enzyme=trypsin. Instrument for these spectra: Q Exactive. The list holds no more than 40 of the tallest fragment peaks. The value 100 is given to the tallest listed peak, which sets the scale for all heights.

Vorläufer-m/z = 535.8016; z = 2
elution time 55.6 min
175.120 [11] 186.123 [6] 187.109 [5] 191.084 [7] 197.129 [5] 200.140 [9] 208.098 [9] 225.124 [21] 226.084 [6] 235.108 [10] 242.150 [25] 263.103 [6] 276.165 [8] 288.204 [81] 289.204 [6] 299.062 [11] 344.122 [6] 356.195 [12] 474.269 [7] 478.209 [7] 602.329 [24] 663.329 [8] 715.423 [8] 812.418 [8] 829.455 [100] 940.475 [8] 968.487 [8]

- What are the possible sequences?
  1. LQNLQADLR [99%]

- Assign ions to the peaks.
  m/z 175.120: y1 +R
m/z 288.204: y2 +L
m/z 474.269: y4 +AD
m/z 602.329: y5 +Q
m/z 829.455: y7 +NL
m/z 242.150: b2 +LQ
m/z 356.195: b3 +N
m/z 225.124: b2-NH3

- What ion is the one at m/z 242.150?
  At m/z 242.150: b2, corresponding to the first 2 residues (LQ), charge 1+.

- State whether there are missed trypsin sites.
  No missed cleavages.

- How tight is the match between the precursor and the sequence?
  Expected m/z 535.8013; deviation +0.6 ppm.